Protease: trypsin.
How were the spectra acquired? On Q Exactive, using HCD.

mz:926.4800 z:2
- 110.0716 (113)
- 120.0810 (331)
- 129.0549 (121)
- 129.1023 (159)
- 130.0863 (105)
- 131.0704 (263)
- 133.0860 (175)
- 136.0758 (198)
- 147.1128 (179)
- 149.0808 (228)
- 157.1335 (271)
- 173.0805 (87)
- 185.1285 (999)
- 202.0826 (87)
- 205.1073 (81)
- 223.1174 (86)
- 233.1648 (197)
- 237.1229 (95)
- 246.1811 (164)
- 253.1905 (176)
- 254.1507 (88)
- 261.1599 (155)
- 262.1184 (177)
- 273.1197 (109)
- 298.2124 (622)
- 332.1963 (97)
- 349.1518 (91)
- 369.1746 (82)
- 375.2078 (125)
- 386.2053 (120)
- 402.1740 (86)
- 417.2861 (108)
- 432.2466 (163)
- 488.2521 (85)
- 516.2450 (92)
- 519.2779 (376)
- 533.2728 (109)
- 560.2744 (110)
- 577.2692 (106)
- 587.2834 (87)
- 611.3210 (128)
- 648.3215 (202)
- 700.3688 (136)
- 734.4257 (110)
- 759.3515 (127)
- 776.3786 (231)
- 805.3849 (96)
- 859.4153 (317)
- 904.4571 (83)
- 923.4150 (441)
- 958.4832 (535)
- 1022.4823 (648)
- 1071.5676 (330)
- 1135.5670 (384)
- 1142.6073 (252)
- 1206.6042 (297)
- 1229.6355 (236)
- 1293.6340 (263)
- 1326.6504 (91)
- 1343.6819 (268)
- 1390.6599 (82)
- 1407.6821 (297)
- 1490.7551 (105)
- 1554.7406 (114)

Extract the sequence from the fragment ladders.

Precursor (2+) at m/z 926.4800: neutral mass 1850.945 Da.

The y ions, taken from the C-terminus, build up from water plus a proton (19.018):
y1 147.1128: +128.0950 = K
y2 246.1811: +99.0683 = V
y 432.2466: +186.0655 = a gap that fits W, or A + D, or E + G (order open)
y 519.2779: +87.0313 = S
y 648.3215: +129.0436 = E
y 776.3786: +128.0571 = Q
y 923.4150: +147.0364 = M(+15.99)
y 1022.4823: +99.0673 = V
y 1135.5670: +113.0847 = L/I
y 1206.6042: +71.0372 = A
y 1293.6340: +87.0298 = S
y 1407.6821: +114.0481 = N
y 1554.7406: +147.0585 = F
Beyond the last y ion, up to the whole peptide (MH+): 297.21 = a gap that this step does not resolve

Reading from the N-terminal end, the b series starts at a proton (1.007):
b2 185.1285: +184.1212 = a gap that fits A + L/I (order open)
b3 298.2124: +113.0839 = L/I

Sequence with mass gaps: {184.1212}LFNSALVM(ox)QES{186.0655}VK. L is written for L/I.

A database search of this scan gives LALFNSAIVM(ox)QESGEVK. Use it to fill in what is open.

184.1212: LA, 184.121 by calculation
186.0655: GE, 186.064 by calculation
The whole peptide comes to 1850.945 Da, against 1850.945 measured.

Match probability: 99%
Ion assignments:
mz,ion
120.08,immonium F
129.10,y1-H2O
130.09,y1-NH3
147.11,y1
157.13,a2
185.13,b2
202.08,NS internal
233.16,LF-CO internal
246.18,y2
261.16,LF internal
262.12,FN internal
273.12,NSA internal
298.21,b3
332.20,ALF internal
349.15,FNS internal
386.21,NSAI internal
432.25,y4
488.25,IVM(ox)Q internal
519.28,y5
648.32,y6
700.37,b7-NH3
759.35,y7-NH3
776.38,y7
859.42,y8-CH4SO
923.42,y8
958.48,y9-CH4SO
1022.48,y9
1071.57,y10-CH4SO
1135.57,y10
1142.61,y11-CH4SO
1206.60,y11
1229.64,y12-CH4SO
1293.63,y12
1343.68,y13-CH4SO
1390.66,y13-NH3
1407.68,y13
1490.76,y14-CH4SO
1554.74,y14